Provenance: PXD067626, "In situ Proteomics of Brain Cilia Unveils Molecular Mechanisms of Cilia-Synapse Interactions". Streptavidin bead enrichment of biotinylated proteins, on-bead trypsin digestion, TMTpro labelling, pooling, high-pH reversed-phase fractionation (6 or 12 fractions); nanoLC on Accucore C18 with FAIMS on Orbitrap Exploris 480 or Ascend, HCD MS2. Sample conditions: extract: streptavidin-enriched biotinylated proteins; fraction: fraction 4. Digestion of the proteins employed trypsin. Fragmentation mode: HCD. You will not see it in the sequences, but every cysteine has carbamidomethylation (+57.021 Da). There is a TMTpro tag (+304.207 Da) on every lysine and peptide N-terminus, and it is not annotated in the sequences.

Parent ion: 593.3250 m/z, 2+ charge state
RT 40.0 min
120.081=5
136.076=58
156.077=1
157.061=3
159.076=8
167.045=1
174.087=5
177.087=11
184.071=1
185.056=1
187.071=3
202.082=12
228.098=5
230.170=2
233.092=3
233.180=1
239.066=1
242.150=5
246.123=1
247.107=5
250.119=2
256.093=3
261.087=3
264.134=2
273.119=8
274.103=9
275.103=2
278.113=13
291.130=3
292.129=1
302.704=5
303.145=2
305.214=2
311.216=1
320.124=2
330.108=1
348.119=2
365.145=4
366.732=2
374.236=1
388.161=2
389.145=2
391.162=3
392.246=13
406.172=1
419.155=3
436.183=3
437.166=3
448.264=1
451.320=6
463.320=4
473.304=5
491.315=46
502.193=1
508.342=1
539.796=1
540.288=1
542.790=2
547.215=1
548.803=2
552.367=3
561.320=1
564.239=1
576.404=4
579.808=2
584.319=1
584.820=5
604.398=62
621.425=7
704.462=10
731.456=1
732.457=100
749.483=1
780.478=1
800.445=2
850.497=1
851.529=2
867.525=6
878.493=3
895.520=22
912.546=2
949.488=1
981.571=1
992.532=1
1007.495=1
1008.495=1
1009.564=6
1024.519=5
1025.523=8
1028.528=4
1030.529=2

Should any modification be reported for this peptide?
No modification to report.

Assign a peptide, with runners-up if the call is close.
SVLQYNSA (firm, 99%)

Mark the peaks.
y_2 177.087 | y_3 291.130 | b_1 392.246 | b_2 491.315 | b_3 604.398 | b_4 732.457 | b_5 895.520 | b_6 1009.564 | y_2-H2O 159.076 | y_3-H2O 273.119 | y_3-NH3 274.103 | y_4-H2O 436.183 | y_4-NH3 437.166 | y_5-H2O 564.239 | b_2-H2O 473.304 | b_5-NH3 878.493 | b_6-NH3 992.532 | a_2 463.320 | a_3 576.404 | a_4 704.462 | a_5 867.525 | a_6 981.571 | prec-H2O^2+ 584.319 | internal NS-CO 174.087 | internal NS-H2O 184.071 | internal NS 202.082 | internal LQ 242.150 | internal YN-CO 250.119 | internal QY-CO 264.134 | internal YN 278.113 | internal QY 292.129 | internal YNS 365.145 | internal QYN 406.172 | Imm-Y 136.076 | intact tag 305.214

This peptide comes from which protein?
Phosphatidylinositol 4-kinase alpha (Pi4ka, E9Q3L2), residues 846 to 853.

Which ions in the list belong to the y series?
y2 and y3.